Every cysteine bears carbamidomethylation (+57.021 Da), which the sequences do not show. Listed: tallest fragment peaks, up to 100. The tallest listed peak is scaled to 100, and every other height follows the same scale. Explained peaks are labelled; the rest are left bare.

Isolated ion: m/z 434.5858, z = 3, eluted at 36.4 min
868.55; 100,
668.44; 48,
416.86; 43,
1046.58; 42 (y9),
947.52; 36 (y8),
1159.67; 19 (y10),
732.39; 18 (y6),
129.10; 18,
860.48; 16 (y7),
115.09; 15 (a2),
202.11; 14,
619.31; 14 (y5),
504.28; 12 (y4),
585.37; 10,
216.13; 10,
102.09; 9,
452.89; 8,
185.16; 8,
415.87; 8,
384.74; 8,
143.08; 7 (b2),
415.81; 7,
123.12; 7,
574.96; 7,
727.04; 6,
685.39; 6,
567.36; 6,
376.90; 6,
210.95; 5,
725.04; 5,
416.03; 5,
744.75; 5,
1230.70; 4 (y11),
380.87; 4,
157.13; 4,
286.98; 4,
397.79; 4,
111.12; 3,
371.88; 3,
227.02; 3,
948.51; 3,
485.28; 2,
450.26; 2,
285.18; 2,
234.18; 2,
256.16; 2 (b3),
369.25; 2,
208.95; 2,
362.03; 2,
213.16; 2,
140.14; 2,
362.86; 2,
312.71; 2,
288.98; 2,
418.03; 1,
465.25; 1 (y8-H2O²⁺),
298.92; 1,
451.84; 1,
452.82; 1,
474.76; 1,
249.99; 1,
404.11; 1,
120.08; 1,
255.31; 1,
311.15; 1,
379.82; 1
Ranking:
1) AAIVSKIDSRLE (high, 99%)
Calculated mass: 1300.7351 Da
Share of listed intensity explained: 31%
Bonds covered: 8 of 11
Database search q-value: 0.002
Protein match: Caldesmon (CALD1, Q05682)
Species: Homo sapiens
Observed mass: 1300.736 Da
Residues the ladder does not order: S9-E12

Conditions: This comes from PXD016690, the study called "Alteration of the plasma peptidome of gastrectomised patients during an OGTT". Derived from Homo sapiens. The sample: material: blood plasma; extract: acetonitrile precipitation and HLB solid-phase extraction (peptides). Measurement was carried out with no protease digestion. Mass spectrometer used: Q Exactive.